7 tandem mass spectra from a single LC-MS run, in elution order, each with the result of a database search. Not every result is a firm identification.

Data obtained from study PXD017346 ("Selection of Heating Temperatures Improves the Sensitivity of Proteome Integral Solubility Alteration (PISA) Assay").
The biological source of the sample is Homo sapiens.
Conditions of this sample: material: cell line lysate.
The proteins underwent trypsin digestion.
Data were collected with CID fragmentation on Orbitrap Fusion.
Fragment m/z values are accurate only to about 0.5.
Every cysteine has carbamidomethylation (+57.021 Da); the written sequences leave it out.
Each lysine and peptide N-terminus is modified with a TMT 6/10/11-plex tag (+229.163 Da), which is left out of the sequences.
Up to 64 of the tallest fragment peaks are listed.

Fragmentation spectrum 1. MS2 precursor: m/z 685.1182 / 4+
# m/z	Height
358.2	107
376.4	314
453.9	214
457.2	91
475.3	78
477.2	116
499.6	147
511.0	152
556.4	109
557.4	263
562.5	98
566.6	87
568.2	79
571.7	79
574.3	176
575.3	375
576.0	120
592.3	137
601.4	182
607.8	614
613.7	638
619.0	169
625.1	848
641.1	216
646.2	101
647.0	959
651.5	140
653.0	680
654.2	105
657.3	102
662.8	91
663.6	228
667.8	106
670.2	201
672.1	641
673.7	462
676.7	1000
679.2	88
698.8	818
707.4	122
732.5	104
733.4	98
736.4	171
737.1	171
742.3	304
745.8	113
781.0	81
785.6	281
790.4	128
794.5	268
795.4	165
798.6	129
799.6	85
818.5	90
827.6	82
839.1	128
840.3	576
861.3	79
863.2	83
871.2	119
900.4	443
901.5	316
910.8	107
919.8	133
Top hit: TLIIDDPSGNSFVENPHAPQK
How sure: almost certain
Fragment annotation: y1+ at 376.4, b3+ at 557.4, y3+ at 601.4, y15+++ at 613.7, y9++ at 625.1, b11++ at 672.1, y10++ at 698.8, y11++ at 742.3, b5+ at 785.6, y13++ at 827.6, y14++ at 871.2, b6+ at 900.4, b6+ M+1 at 901.5, y15++ at 919.8

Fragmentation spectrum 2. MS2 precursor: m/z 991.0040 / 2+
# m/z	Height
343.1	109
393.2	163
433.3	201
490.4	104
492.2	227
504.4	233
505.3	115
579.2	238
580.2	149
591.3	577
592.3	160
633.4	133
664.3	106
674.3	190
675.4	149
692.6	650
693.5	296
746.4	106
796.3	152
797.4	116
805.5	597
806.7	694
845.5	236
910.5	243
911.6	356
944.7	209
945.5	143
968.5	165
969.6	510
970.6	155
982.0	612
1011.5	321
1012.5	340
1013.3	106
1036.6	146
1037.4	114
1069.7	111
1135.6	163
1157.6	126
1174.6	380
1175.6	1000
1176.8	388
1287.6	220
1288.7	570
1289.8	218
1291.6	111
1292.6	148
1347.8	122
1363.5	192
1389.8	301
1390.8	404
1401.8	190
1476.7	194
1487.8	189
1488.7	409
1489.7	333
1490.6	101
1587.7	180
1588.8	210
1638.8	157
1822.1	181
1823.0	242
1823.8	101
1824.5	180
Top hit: IFQAGVVSWGDGCAQR picked at isotope +1
How sure: more likely than not
Fragment annotation: b1+ at 343.1, b2+ at 490.4, y5+ at 591.3, y5+ M+1 at 592.3, b5+ at 746.4, b6+ at 845.5, b7+ at 944.7, b7+ M+1 at 945.5, y9+ at 1036.6, y10+ at 1135.6, y12+ at 1291.6, b11+ at 1389.8, b13-H2O+ at 1588.8

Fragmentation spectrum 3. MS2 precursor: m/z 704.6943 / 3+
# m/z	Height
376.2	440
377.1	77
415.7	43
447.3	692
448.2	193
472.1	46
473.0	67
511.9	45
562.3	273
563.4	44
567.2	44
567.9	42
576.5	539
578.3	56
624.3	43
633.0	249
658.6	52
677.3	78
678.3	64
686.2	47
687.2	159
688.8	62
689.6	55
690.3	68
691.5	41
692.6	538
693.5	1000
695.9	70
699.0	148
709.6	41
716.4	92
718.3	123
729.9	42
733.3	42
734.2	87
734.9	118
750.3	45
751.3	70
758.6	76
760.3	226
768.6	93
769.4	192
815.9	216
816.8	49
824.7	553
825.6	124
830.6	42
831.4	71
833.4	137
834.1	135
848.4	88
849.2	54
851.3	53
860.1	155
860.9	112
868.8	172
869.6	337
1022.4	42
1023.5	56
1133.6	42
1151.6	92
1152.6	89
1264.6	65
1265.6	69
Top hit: MSGGW[+31.9898]ELELNGTEAK
How sure: more likely than not
Runners-up: M[+31.9898]SGGWELELNGTEAK - less likely
The doubt is over which residue is modified.
Fragment annotation (best match): y1+ at 376.2, y1+ M+1 at 377.1, y2+ at 447.3, b7++ at 511.9, b4+ at 562.3, b4+ M+1 at 563.4, y3+ or b8++ at 576.5, b9++ at 633.0, y4+ at 677.3, precursor-H2O+++ at 699.0, y5-H2O+ at 716.4, b11++ at 718.3, y6-NH3+ at 831.4, b13++ or y13++ at 833.4, y6+ at 848.4, y6+ M+1 at 849.2, b14-H2O++ at 860.1, b14++ at 868.8, b7+ at 1022.4, b8-H2O+ at 1133.6, b8+ at 1151.6, b9+ at 1264.6

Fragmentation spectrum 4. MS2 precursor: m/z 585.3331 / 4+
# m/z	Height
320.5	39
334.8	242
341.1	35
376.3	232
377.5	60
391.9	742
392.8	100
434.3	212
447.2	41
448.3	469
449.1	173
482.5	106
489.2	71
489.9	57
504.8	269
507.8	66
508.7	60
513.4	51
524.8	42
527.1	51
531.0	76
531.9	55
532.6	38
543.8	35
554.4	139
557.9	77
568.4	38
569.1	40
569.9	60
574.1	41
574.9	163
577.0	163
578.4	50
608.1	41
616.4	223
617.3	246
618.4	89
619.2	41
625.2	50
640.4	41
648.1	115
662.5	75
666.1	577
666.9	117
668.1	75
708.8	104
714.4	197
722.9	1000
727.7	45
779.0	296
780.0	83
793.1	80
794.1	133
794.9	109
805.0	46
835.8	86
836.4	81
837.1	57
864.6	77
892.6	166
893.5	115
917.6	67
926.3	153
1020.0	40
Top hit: unidentified

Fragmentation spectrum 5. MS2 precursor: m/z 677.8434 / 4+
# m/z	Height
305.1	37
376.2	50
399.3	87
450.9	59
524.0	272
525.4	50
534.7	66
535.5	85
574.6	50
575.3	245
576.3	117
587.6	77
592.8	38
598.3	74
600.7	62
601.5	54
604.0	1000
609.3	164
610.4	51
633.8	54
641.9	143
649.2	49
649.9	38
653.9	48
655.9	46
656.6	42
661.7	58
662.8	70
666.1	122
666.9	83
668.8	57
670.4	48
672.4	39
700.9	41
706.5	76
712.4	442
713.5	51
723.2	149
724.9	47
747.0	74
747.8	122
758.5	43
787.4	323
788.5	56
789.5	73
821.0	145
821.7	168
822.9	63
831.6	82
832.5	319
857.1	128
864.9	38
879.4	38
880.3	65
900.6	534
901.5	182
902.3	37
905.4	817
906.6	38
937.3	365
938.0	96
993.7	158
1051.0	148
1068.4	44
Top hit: TEDPDLPAFYFDPLINPISHR with a sodium ion in place of a proton (+21.982 Da) (unlocalised)
How sure: highly likely
Fragment annotation: y3+ at 399.3, y9++ at 524.0, b3+ at 575.3, b3+ M+1 at 576.3, y15+++ at 604.0, y5+ at 609.3, y5+ M+1 at 610.4, y11++ at 666.1, b4+ at 672.4, y18+++ at 712.4, y6+ at 723.2, y12++ at 747.8, b5+ at 787.4, b5+ M+1 at 788.5, y13++ at 821.0, b6+ at 900.6, b6+ M+1 at 901.5, y15++ at 905.4, b14++ at 937.3, b15++ at 993.7, b16++ at 1051.0

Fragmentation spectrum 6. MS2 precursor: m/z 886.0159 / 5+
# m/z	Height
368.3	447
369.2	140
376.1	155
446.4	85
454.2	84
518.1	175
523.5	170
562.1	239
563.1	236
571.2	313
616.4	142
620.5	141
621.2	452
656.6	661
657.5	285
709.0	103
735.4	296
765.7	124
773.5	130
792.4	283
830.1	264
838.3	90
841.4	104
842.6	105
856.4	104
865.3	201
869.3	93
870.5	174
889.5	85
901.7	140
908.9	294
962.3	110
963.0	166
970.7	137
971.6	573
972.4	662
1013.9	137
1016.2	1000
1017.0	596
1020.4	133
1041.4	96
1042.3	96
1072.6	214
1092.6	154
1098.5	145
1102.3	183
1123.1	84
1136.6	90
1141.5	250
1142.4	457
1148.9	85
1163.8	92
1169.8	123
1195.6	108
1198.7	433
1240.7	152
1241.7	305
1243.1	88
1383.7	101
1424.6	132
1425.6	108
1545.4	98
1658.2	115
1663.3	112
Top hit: CWTYETAVALDCEIPNELPYNDYFEYFGPDFK picked at isotope +1
How sure: more likely than not
Runners-up: CWTYETAVALDCEIPN[+0.9840]ELPYNDYFEYFGPDFK - less likely
Deamidation and a 13C precursor both add about 1 Da.
Fragment annotation (best match): y4++ at 368.3, b7++ at 571.2, y8++ at 616.4, b8++ or y3-NH3+ at 621.2, y4+ at 735.4, y5+ at 792.4, b14++ at 971.6, y14++ at 1016.2, y15++ at 1072.6, b7+ at 1141.5, b8+ at 1240.7, b10+ at 1424.6, b10+ M+1 at 1425.6

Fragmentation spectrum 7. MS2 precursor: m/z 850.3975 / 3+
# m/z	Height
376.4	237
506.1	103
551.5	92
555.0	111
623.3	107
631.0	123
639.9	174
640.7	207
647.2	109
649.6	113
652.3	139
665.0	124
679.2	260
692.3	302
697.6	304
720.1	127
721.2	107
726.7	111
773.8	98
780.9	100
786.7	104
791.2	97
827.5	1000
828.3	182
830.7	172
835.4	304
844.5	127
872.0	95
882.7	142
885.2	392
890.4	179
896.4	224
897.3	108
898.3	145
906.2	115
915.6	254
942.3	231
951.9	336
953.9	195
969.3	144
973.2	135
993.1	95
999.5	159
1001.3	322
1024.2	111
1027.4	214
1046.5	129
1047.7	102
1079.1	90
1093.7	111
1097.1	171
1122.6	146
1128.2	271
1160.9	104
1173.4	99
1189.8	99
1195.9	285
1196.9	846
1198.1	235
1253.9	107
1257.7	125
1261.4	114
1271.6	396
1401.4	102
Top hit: GSEYDDFLDEFMEAVSSK with a sodium ion in place of a proton (+21.982 Da) (unlocalised)
How sure: highly likely
Fragment annotation: y1+ at 376.4, y9++ at 639.9, y4+ at 649.6, y10++ at 697.6, y12++ at 827.5, precursor-H2O+++ at 844.5, y13++ at 885.2, b6+ at 896.4, b6+ M+1 at 897.3, b13++ at 915.6, y15++ at 1024.2, b9+ at 1271.6